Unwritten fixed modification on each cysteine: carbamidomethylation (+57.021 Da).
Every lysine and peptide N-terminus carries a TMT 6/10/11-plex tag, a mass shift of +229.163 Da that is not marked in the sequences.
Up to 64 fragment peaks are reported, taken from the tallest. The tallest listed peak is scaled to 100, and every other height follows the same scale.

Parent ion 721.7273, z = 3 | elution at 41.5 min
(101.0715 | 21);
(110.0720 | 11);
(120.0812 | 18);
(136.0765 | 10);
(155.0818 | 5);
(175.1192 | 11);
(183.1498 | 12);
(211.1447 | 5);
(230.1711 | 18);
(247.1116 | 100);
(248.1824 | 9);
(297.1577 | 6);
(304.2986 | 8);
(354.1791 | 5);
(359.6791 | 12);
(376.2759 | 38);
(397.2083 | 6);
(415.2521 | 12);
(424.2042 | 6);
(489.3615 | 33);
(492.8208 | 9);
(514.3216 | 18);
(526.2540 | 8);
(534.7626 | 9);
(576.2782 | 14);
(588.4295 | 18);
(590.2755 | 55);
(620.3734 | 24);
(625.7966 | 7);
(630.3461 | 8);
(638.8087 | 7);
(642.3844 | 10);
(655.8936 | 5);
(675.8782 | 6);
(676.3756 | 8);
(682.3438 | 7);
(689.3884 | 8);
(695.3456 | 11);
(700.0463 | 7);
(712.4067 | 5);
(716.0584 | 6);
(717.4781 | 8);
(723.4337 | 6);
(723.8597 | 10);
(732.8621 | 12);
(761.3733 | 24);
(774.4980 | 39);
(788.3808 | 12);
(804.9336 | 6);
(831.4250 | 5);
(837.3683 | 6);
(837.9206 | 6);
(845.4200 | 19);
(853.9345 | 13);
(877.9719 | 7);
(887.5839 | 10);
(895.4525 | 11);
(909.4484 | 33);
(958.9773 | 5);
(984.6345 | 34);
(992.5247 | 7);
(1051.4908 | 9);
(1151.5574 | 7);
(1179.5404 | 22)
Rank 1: RGCDEGFQPLGEVIK, very strong
Modified residues: only the fixed ones | Elemental formula: C89[13C]8H157N23[15N]2O28S | Monoisotopic mass: 2162.1560 Da | Explained intensity: 48% | Bond coverage: 10 of 14 | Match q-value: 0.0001 | Source protein: GRB10 interacting GYF protein 1 (Gigyf1, A0ABK0LD97) | Residues: 557-571 | Stretches of unproven order: R1-D4, G6-F7
Fragment ions: imm Q = 101.07; imm F = 120.08; int. PL-28 = 183.15; int. PL = 211.14; tag ion = 230.17; b4^2 = 359.68; y1 = 376.28; int. PLGE = 397.21; b5^2 = 424.20; y2 = 489.36; y7^2 = 492.82; b7^2 = 526.25; y3 = 588.43; b8^2 = 590.28; b9^2 = 638.81; b10^2 = 695.35; parent-17^3 = 716.06; y4 = 717.48; b11^2 = 723.86; y5 = 774.50; b12^2 = 788.38; b13^2 = 837.92; y6 = 887.58; y7 = 984.63; b7 = 1051.49; a8 = 1151.56; b8 = 1179.54

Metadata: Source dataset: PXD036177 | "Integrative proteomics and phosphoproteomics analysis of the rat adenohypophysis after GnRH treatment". The sample under study is from Rattus norvegicus. The sample: material: adenohypophysis; multiplexed conditions: negative control and GnRH (gonadorelin) treated. The digest was prepared with trypsin. Instrument used: Q Exactive HF. Fragmentation used: HCD.